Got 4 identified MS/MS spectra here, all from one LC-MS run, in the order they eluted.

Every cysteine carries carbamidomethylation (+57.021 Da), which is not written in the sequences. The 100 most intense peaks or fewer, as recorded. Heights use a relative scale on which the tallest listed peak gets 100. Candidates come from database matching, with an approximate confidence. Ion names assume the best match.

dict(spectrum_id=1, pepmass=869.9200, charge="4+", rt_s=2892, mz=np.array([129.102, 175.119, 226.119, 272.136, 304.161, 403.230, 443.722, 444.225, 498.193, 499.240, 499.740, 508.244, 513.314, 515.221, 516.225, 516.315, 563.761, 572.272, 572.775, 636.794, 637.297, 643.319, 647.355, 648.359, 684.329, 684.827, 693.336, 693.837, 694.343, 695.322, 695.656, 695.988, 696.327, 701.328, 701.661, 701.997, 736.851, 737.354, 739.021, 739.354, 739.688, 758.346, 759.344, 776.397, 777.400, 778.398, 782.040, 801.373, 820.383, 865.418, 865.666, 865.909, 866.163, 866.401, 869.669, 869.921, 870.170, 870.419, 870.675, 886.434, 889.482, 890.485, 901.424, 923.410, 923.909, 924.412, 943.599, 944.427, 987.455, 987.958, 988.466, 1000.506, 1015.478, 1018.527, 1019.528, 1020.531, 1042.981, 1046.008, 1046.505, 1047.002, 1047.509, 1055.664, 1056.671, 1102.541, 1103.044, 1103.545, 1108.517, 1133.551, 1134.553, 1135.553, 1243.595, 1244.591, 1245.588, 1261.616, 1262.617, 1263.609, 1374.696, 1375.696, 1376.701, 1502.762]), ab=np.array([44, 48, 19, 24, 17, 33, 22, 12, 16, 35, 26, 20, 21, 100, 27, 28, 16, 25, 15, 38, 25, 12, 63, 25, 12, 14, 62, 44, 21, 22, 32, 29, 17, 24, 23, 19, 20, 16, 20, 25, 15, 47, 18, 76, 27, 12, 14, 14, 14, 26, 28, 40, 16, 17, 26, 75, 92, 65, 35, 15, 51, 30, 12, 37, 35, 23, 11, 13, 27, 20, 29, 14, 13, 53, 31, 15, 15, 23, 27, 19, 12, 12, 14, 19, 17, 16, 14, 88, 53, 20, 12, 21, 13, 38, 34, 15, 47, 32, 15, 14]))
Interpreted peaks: 175.12 = y1 +R; 304.16 = y2 +E; 403.23 = y3 +V; 516.32 = y4 +L; 647.36 = y5 +M; 776.40 = y6 +E; 889.48 = y7 +L; 1018.53 = y8 +E; 1133.55 = y9 +D; 1261.62 = y10 +Q; 1374.70 = y11 +L; 1502.76 = y12 +Q; 1046.01 = y17²⁺; 1102.54 = y18²⁺ +L; 272.14 = b2 +RD; 515.22 = b5 +AGD; 643.32 = b6 +K; 758.35 = b7 +D; 886.43 = b8 +K; 443.72 = b8²⁺; 1015.48 = b9 +E; 508.24 = b9²⁺; 572.27 = b10²⁺ +Q; 636.79 = b11²⁺ +E; 693.34 = b12²⁺ +L; 736.85 = b13²⁺ +S; 801.37 = b14²⁺ +E; 923.41 = b16²⁺ +ED; 987.46 = b17²⁺ +K; 701.33 = b18³⁺ +Q; 739.02 = b19³⁺ +L; 1000.51 = y8-H2O; 1243.60 = y10-H2O; 1244.59 = y10-NH3; 498.19 = b5-NH3; 499.24 = b9-H2O²⁺; 563.76 = b10-NH3²⁺; 684.33 = b12-H2O²⁺; 684.83 = b12-NH3²⁺; 1042.98 = b18-NH3²⁺; 865.42 = prec-NH3⁴⁺; 869.67 = prec⁴⁺; 444.23 = b8²⁺ M+1; 499.74 = b9-H2O²⁺ M+1; 516.23 = b5 M+1; 572.78 = b10²⁺ M+1; 637.30 = b11²⁺ M+1; 648.36 = y5 M+1; 693.84 = b12²⁺ M+1; 694.34 = b12²⁺ M+2; 701.66 = b18³⁺ M+1; 702.00 = b18³⁺ M+2; 737.35 = b13²⁺ M+1; 739.35 = b19³⁺ M+1; 739.69 = b19³⁺ M+2; 759.34 = b7 M+1; 777.40 = y6 M+1; 778.40 = y6 M+2; 865.67 = prec-NH3⁴⁺ M+1; 869.92 = prec⁴⁺ M+1; 870.17 = prec⁴⁺ M+2; 870.42 = prec⁴⁺ M+3; 890.49 = y7 M+1; 923.91 = b16²⁺ M+1; 924.41 = b16²⁺ M+2; 987.96 = b17²⁺ M+1; 988.47 = b17²⁺ M+2; 1019.53 = y8 M+1; 1020.53 = y8 M+2; 1046.51 = y17²⁺ M+1; 1047.00 = y17²⁺ M+2; 1047.51 = y17²⁺ M+3; 1103.04 = y18²⁺ M+1; 1103.55 = y18²⁺ M+2; 1134.55 = y9 M+1; 1135.55 = y9 M+2; 1245.59 = y10-NH3 M+1; 1262.62 = y10 M+1; 1375.70 = y11 M+1; 1376.70 = y11 M+2
Ranking:
- RDAGDKDKEQELSEEDKQLQDELEMLVER via the M+1 peak (90%)
Formula: C142H235N41O58S
Protein match: 26S proteasome non-ATPase regulatory subunit 2 (PSMD2, Q13200)
Organism: Homo sapiens

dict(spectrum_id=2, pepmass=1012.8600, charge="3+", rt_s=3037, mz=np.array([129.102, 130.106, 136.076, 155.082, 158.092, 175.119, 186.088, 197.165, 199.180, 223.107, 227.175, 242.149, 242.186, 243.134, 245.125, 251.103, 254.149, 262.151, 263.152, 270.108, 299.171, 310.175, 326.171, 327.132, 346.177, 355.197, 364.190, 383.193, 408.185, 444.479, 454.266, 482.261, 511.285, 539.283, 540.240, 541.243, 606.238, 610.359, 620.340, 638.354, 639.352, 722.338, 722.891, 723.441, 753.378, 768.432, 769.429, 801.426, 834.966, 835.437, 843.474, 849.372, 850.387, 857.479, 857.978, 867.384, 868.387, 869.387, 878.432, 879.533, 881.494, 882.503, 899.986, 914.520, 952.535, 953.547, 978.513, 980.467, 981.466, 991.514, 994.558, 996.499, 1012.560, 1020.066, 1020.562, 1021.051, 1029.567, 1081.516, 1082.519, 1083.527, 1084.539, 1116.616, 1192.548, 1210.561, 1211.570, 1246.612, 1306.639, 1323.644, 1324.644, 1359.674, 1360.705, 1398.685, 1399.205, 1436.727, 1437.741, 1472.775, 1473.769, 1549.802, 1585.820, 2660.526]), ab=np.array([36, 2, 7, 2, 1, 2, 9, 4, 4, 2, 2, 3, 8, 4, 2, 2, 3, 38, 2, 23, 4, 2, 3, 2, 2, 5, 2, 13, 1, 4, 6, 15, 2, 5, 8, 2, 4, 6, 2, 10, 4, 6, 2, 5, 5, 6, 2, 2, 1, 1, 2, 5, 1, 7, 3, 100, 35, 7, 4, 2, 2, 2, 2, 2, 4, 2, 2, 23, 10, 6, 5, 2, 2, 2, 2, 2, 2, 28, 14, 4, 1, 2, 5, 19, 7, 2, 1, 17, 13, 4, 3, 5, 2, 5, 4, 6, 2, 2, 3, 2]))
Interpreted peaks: 175.12 = y1 +R; 262.15 = y2 +S; 540.24 = y4 +YD; 867.38 = y7 +PTE; 980.47 = y8 +L; 1081.52 = y9 +T; 1210.56 = y10 +E; 1323.64 = y11 +L; 1436.73 = y12 +I; 1549.80 = y13 +L; 242.19 = b2 +LK; 511.29 = b5 +PGD; 723.44 = b7 +LV; 879.53 = b9 +GV; 994.56 = b10 +N(+0.98); 857.48 = b16²⁺; 158.09 = y1-NH3; 245.13 = y2-NH3; 849.37 = y7-H2O; 1192.55 = y10-H2O; 1020.07 = b19-H2O²⁺; 155.08 = int(PG); 199.18 = int(LI-CO); 223.11 = int(SY-CO); 227.18 = int(LI); 243.13 = int(LE); 251.10 = int(SY); 270.11 = int(PGD); 346.18 = int(SYL-H2O); 364.19 = int(SYL); 383.19 = int(PGDL); 482.26 = int(PGDLV); 539.28 = int(PGDLVG); 606.24 = int(PTEYD); 136.08 = imm Y; 263.15 = y2 M+1; 541.24 = y4 M+1; 857.98 = b16²⁺ M+1; 868.39 = y7 M+1; 869.39 = y7 M+2; 981.47 = y8 M+1; 1020.56 = b19-H2O²⁺ M+1; 1082.52 = y9 M+1; 1083.53 = y9 M+2; 1084.54 = y9 M+3; 1211.57 = y10 M+1; 1324.64 = y11 M+1; 1437.74 = y12 M+1
Ranking:
- LKPGDLVGVN(+0.98)KDSYLILETLPTEYDSR (98%)
Formula: C136H218N32O46
Protein match: 26S proteasome regulatory subunit 6A (PSMC3, P17980)
Organism: Homo sapiens

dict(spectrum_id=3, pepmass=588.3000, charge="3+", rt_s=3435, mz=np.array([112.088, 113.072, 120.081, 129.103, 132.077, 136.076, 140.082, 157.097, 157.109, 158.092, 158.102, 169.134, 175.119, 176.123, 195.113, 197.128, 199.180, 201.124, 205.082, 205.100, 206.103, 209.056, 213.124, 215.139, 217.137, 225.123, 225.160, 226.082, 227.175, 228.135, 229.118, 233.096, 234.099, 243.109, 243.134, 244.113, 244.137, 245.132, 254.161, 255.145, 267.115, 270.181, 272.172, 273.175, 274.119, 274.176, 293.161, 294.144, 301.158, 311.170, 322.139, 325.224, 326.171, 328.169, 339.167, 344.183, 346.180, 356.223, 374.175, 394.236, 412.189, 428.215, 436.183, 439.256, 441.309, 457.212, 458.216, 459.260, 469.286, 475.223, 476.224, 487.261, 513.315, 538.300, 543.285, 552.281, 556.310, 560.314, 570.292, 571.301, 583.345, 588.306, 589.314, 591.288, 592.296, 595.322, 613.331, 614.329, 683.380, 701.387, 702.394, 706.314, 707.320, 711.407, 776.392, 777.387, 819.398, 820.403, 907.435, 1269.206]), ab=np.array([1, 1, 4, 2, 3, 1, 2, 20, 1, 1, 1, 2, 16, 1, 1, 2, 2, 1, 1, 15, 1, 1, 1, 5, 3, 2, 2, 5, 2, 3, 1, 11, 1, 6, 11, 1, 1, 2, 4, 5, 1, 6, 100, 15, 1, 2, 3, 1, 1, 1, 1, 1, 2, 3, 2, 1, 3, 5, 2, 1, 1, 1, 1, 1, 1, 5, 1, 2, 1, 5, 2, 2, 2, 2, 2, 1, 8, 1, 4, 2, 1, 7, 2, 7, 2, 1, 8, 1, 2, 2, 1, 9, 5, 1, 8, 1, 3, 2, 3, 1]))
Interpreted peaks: 175.12 = y1 +R; 272.17 = y2 +P; 591.29 = y5 +GFD; 706.31 = y6 +D; 819.40 = y7 +L; 233.10 = b2 +TM; 346.18 = b3 +L; 475.22 = b4 +E; 701.39 = b6 +LI; 157.11 = y1-H2O; 158.09 = y1-NH3; 254.16 = y2-H2O; 255.15 = y2-NH3; 328.17 = b3-H2O; 457.21 = b4-H2O; 570.29 = b5-H2O; 683.38 = b6-H2O; 205.10 = a2; 199.18 = int(LI-CO); 201.12 = int(LD-CO); 215.14 = int(LE-CO); 217.14 = int(ML-CO); 225.12 = int(LE-H2O); 227.18 = int(LI); 228.14 = int(IN); 229.12 = int(LD); 243.11 = int(NQ); 243.13 = int(LE); 245.13 = int(ML); 374.18 = int(MLE); 487.26 = int(MLEL); 112.09 = imm R-NH3; 120.08 = imm F; 176.12 = y1 M+1; 206.10 = a2 M+1; 234.10 = b2 M+1; 244.11 = int(NQ) M+1; 244.14 = int(LE) M+1; 273.18 = y2 M+1; 274.18 = y2 M+2; 458.22 = b4-H2O M+1; 476.22 = b4 M+1; 592.30 = y5 M+1; 702.39 = b6 M+1; 707.32 = y6 M+1; 820.40 = y7 M+1
Ranking:
- TMLELINQLDGFDPR via the M+1 peak (90%)
Formula: C77H124N20O25S
Protein match: 26S proteasome regulatory subunit 7 (PSMC2, P35998)
Organism: Homo sapiens

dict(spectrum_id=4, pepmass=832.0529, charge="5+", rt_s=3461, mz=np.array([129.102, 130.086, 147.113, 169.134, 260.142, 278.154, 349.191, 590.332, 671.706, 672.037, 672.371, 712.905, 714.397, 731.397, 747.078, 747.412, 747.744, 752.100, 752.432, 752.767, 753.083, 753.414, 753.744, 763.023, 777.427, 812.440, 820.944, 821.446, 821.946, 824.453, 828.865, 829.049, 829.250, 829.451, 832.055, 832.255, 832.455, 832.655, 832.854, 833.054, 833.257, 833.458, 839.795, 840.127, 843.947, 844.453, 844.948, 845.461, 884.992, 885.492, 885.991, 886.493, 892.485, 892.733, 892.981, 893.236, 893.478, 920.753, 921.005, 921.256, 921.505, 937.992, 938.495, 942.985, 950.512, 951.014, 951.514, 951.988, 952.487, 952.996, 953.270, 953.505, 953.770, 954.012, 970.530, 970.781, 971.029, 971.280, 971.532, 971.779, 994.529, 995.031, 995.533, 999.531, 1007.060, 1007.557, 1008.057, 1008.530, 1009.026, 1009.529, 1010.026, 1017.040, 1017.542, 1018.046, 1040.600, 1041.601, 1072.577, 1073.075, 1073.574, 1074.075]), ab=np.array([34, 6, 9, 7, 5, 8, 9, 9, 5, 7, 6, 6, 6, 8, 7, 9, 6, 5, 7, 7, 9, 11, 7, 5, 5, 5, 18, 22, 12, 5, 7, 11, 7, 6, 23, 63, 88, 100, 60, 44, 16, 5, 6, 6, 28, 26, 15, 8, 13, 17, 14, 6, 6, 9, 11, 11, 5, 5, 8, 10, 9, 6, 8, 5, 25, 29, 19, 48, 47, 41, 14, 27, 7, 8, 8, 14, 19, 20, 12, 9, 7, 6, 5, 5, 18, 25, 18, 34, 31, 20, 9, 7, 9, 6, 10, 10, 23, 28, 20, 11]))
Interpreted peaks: 147.11 = y1 +K; 278.15 = y2 +M; 349.19 = y3 +A; 590.33 = y5 +LQ; 712.91 = y12²⁺; 777.43 = y13²⁺ +E; 820.94 = y14²⁺ +S; 884.99 = y15²⁺ +K; 950.51 = y16²⁺ +M; 1007.06 = y17²⁺ +I; 671.71 = y17³⁺; 714.40 = y18³⁺ +K; 752.10 = y19³⁺ +I; 843.95 = b14²⁺; 951.99 = b16²⁺ +SE; 1008.53 = b17²⁺ +I; 1072.58 = b18²⁺ +K; 753.08 = b19³⁺ +I; 129.10 = y1-H2O; 130.09 = y1-NH3; 260.14 = y2-H2O; 812.44 = y14-NH3²⁺; 942.99 = b16-H2O²⁺; 999.53 = b17-H2O²⁺; 832.06 = prec⁵⁺; 672.04 = y17³⁺ M+1; 672.37 = y17³⁺ M+2; 752.43 = y19³⁺ M+1; 752.77 = y19³⁺ M+2; 753.41 = b19³⁺ M+1; 753.74 = b19³⁺ M+2; 821.45 = y14²⁺ M+1; 821.95 = y14²⁺ M+2; 832.26 = prec⁵⁺ M+1; 832.46 = prec⁵⁺ M+2; 832.66 = prec⁵⁺ M+3; 844.45 = b14²⁺ M+1; 844.95 = b14²⁺ M+2; 885.49 = y15²⁺ M+1; 885.99 = y15²⁺ M+2; 886.49 = y15²⁺ M+3; 951.01 = y16²⁺ M+1; 951.51 = y16²⁺ M+2; 952.49 = b16²⁺ M+1; 953.00 = b16²⁺ M+2; 953.51 = b16²⁺ M+3; 1007.56 = y17²⁺ M+1; 1008.06 = y17²⁺ M+2; 1009.03 = b17²⁺ M+1; 1009.53 = b17²⁺ M+2; 1010.03 = b17²⁺ M+3; 1073.08 = b18²⁺ M+1; 1073.57 = b18²⁺ M+2; 1074.08 = b18²⁺ M+3
Ranking:
- MSTEEIIQRTRLLDSEIKIMKSEVLRVTHELQAMK (99%)
Formula: C178H311N51O56S3
Protein match: 26S proteasome regulatory subunit 6A (PSMC3, P17980)
Organism: Homo sapiens

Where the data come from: The sample was obtained from Homo sapiens. Proteolysis was carried out with trypsin. Fragmentation was done with HCD.